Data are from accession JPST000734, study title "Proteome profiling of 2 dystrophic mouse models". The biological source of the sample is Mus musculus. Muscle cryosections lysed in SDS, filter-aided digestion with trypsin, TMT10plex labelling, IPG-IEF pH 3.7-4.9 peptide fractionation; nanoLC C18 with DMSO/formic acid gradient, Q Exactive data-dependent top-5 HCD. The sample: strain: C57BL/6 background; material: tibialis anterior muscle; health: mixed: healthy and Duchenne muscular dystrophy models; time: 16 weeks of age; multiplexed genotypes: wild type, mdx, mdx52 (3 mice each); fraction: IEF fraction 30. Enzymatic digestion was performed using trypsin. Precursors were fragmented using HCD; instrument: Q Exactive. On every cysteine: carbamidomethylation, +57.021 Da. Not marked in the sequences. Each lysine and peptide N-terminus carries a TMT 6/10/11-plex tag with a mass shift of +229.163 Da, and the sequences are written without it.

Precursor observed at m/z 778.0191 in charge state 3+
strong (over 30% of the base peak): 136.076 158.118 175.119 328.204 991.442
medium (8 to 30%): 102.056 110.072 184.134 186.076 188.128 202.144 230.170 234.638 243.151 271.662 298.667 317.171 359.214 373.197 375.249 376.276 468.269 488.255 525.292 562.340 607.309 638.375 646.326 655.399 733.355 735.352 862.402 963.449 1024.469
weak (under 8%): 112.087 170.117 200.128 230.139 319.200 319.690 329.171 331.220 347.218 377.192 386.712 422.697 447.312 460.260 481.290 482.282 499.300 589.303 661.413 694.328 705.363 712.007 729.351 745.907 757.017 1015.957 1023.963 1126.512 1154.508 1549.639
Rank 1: EETGSEEYM(ox)NM(ox)DLGPGRR 99%
Modified residues: oxidation on M9 and oxidation on M11 | Chemical formula: C91[13C]4H151N26[15N]O37S2 | Bonds covered: 13 of 17 | Taxon: Mus musculus | Order not fixed by the main ion series: M9-D12, P15-G16
Matched peaks: 102.056 is E immonium | 112.087 is R-17 immonium | 136.076 is Y immonium | 175.119 is y1 | 230.170 is whole tag | 234.638 is y4-17^2 | 243.151 is y4^2 | 271.662 is y5^2 | 319.690 is y6-17^2 | 328.204 is y6^2 | 331.220 is y2 | 359.214 is b1 | 460.260 is a2 | 468.269 is y4-17 | 488.255 is b2 | 525.292 is y5-17 | 589.303 is b3 | 638.375 is y6-17 | 646.326 is b4 | 655.399 is y6 | 705.363 is a5 | 733.355 is b5 | 862.402 is b6 | 963.449 is a7 | 991.442 is b7 | 1126.512 is a8 | 1154.508 is b8